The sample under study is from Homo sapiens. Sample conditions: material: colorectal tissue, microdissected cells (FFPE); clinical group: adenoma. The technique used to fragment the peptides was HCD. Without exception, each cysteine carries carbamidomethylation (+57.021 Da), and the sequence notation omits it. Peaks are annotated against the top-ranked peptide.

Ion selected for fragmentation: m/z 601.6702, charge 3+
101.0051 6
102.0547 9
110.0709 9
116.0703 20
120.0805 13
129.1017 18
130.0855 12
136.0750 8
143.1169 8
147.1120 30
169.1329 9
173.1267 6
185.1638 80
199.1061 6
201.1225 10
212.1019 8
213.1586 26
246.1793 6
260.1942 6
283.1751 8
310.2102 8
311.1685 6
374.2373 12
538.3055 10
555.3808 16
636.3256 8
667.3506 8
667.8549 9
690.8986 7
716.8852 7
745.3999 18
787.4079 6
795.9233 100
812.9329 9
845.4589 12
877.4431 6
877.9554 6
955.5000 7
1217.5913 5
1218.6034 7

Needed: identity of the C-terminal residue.
Residue: lysine (K).

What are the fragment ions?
{"y1": 147.1120, "y2": 260.1942, "y3": 374.2373, "y5": 636.3256, "y11^2+": 667.3506, "y12^2+": 716.8852, "y13^2+": 745.3999, "y14^2+": 795.9233, "y15^2+": 845.4589, "b2": 213.1586, "y1-H2O": 129.1017, "y1-NH3": 130.0855, "y14-NH3^2+": 787.4079, "a2": 185.1638, "int(VT-CO)": 173.1267, "int(VT)": 201.1225, "imm(E)": 102.0547, "imm(F)": 120.0805, "y11^2+ isotope": 667.8549}

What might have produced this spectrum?
IVTGVEQ(deam)GRLIFDNLK, probability 0.99

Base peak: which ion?
At m/z 795.9233: y14^2+, corresponding to the last 14 residues (TGVEQGRLIFDNLK), charge 2+.

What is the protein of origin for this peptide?
Potassium-transporting ATPase alpha chain 1 (ATP4A, P20648), residues 769 to 784.